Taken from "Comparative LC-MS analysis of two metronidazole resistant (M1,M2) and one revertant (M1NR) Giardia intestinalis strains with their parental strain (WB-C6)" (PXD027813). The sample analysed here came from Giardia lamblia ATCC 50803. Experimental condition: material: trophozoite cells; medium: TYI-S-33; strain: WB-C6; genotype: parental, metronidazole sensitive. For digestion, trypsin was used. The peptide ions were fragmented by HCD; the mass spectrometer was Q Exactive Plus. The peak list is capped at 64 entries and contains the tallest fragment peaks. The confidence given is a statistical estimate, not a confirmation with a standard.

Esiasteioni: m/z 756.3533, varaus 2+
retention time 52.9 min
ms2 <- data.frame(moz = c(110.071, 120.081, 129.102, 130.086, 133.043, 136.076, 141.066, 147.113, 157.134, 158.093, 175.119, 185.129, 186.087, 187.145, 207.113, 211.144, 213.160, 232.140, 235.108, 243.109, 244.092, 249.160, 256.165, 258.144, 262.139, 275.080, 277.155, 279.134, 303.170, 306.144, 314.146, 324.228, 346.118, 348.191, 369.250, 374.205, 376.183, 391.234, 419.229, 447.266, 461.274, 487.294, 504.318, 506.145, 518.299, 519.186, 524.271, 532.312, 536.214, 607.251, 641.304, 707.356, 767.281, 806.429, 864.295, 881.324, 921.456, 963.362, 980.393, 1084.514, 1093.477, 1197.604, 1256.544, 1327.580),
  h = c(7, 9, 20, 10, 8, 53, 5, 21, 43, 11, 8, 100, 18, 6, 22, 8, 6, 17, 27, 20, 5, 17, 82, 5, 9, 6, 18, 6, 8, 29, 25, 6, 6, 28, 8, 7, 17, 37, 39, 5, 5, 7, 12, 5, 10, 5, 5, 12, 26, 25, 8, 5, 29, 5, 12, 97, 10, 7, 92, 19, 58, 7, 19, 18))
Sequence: LAAYLVNC[Carbamidomethyl]AC[Carbamidomethyl]NDK (near certain)
Modifications: carbamidomethylation on C8 and carbamidomethylation on C10; Chemical formula: C63H102N18O21S2; Mass error: +0.8 ppm; Backbone bonds with an ion: 11 of 12; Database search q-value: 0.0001
Fragment assignments: 129.102 y1-H2O; 130.086 y1-NH3; 133.043 imm(C(cam)); 136.076 imm(Y); 147.113 y1; 157.134 a2; 185.129 b2; 207.113 AY-CO internal; 213.160 LV internal; 235.108 AY internal; 249.160 YL-CO internal; 256.165 b3; 262.139 y2; 275.080 NC[Carbamidomethyl] internal; 277.155 YL internal; 306.144 AAY internal; 346.118 NC[Carbamidomethyl]A internal; 348.191 AYL internal; 376.183 y3; 391.234 a4; 419.229 b4; 504.318 a5; 506.145 NC[Carbamidomethyl]AC[Carbamidomethyl] internal; 519.186 y4-NH3; 532.312 b5; 536.214 y4; 607.251 y5; 767.281 y6; 864.295 y7-NH3; 881.324 y7; 963.362 y8-NH3; 980.393 y8; 1093.477 y9; 1256.544 y10; 1327.580 y11